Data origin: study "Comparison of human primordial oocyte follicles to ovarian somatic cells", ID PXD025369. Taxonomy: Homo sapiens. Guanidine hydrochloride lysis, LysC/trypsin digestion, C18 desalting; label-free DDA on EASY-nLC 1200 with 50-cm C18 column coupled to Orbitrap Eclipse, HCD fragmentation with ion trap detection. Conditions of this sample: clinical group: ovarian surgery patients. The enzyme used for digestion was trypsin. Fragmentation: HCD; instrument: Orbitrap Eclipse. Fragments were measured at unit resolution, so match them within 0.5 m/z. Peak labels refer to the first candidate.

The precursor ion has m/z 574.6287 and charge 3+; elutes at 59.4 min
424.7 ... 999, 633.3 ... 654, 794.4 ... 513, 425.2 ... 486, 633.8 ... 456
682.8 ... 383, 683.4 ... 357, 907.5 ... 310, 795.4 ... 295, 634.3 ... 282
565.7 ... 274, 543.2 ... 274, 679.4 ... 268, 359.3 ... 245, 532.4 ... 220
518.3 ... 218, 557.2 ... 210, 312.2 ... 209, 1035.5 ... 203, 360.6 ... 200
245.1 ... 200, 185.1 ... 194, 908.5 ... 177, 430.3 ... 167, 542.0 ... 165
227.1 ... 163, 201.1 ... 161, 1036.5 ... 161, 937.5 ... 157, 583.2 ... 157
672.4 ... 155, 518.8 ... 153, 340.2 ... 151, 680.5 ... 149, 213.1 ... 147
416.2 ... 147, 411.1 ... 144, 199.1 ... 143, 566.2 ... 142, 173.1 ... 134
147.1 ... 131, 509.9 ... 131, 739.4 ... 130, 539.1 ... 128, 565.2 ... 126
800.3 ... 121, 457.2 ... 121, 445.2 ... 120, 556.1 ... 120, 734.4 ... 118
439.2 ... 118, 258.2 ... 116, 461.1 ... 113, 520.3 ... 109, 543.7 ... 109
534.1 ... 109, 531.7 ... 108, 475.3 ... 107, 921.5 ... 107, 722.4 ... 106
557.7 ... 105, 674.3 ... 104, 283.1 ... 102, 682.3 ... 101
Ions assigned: {"147.1": "y1", "445.2": "y4", "532.4": "y5", "679.4": "y6", "794.4": "y7", "907.5": "y8", "1035.5": "y9", "518.3": "y9^2", "633.3": "y11^2", "682.8": "y12^2", "739.4": "y13^2", "245.1": "b2", "457.2": "b4", "227.1": "b2-H2O", "439.2": "b4-H2O", "340.2": "b3-H2O or y6^2", "680.5": "y6 M+1", "795.4": "y7 M+1", "908.5": "y8 M+1", "1036.5": "y9 M+1"}
Candidate: EDIVTEQIDFSAARK (99%)
Elemental formula: C74H120N20O27; Share of listed intensity explained: 36%; Cleavages seen: 10 of 14; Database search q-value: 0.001; Observed mass: 1720.864 Da; Stretches of unproven order: E1-D2, T5-E6, A12-R14